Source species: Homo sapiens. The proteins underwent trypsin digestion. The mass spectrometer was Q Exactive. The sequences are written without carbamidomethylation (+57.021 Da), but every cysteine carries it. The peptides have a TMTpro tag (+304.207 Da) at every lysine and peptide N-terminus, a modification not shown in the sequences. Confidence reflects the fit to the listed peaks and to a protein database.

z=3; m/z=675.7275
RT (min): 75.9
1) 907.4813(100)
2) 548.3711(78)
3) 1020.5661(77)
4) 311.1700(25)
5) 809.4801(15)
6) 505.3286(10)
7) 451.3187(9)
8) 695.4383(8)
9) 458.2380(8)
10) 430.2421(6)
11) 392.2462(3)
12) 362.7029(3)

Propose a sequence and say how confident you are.
SLWTDIPVNFPK
Chance of being right: 99%

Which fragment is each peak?
| m/z | ion |
|---|---|
| 311.1700 | PVN internal |
| 392.2462 | b1 |
| 451.3187 | y1 |
| 458.2380 | PVNF internal |
| 505.3286 | b2 |
| 548.3711 | y2 |
| 695.4383 | y3 |
| 809.4801 | y4 |
| 907.4813 | b5 |
| 1020.5661 | b6 |

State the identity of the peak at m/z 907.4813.
m/z: 907.4813 | Ion: b5 | Description: the first 5 residues (SLWTD), charge 1+

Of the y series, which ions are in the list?
y1, y2, y3 and y4.

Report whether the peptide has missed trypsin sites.
None present.